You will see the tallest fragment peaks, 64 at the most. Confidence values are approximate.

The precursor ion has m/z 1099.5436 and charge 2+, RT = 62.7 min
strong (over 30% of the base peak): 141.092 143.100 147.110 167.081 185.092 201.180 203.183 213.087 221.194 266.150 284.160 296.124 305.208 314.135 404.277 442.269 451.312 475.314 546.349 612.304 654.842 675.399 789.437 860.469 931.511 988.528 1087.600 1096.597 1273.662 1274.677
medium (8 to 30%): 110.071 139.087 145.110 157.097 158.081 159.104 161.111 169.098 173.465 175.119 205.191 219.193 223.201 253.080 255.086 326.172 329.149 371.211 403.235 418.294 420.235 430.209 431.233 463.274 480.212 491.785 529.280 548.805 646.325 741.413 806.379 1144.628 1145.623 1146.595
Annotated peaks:
329.149 y2
612.304 y5
404.277 b1
475.314 b2
546.349 b3
675.399 b4
789.437 b5
860.469 b6
931.511 b7
988.528 b8
1087.600 b9
1144.628 b10
1273.662 b11
266.150 PSV-H2O internal
284.160 PSV internal
296.124 EPS-H2O internal
314.135 EPS internal
1145.623 b10 isotope
1274.677 b11 isotope
Proposed peptide: [+304.2054]-VAAENAAGVGEPSEPSVFY
Conf.: near certain
Calculated mass: 2197.0846 Da
Precursor error: -5.4 ppm
Bond coverage: 13 of 18
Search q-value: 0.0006
Measured neutral mass: 2197.073 Da
Termini: one end was not made by the enzyme

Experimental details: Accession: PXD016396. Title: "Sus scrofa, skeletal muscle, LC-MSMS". Species: Sus scrofa domesticus. Sample details: run type: fraction series; strain: Duroc x Landrace x Large White crossbred; material: longissimus dorsi skeletal muscle; multiplexed diets: control (1.31% lysine), lysine deficiency (0.83% lysine), lysine rescue, pooled reference; fraction: 8. enzyme=trypsin. MS2 spectra: HCD, acquired on Orbitrap Fusion.